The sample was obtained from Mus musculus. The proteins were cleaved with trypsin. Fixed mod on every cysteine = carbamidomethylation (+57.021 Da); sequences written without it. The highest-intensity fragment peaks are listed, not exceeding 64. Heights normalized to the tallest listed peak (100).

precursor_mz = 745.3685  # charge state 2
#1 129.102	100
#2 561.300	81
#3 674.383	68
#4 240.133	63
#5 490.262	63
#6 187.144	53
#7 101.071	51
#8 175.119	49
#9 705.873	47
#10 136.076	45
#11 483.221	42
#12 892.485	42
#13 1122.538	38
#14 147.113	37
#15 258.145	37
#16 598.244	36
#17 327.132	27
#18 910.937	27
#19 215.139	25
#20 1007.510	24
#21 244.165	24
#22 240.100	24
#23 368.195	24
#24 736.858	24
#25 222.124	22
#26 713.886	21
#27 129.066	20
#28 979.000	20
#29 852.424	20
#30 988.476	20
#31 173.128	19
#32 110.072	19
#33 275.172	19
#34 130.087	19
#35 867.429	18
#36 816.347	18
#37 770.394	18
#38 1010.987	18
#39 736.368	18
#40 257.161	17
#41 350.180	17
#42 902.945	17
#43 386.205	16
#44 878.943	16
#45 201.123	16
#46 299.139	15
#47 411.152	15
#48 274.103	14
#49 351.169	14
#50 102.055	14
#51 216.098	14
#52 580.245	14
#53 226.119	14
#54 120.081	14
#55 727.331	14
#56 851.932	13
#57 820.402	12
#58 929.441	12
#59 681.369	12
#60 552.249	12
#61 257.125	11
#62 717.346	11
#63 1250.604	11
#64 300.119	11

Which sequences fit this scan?
[Gln->pyro-Glu]-QKQDDFALASQQK - 99%

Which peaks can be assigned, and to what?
[(101.071, "imm Q"), (120.081, "imm F"), (129.102, "y1-H2O"), (130.087, "y1-NH3"), (147.113, "y1"), (216.098, "internal SQ"), (222.124, "b2-H2O"), (240.133, "b2"), (257.125, "internal QQ"), (257.161, "y2-H2O"), (258.145, "y2-NH3"), (275.172, "y2"), (350.180, "b3-H2O"), (351.169, "b3-NH3"), (368.195, "b3"), (386.205, "y3-NH3"), (483.221, "b4"), (490.262, "y4"), (561.300, "y5"), (580.245, "b5-H2O"), (598.244, "b5"), (674.383, "y6"), (736.368, "parent-H2O++"), (736.858, "parent-NH3++"), (816.347, "b7"), (892.485, "y8"), (929.441, "b8"), (1007.510, "y9"), (1122.538, "y10"), (1250.604, "y11")]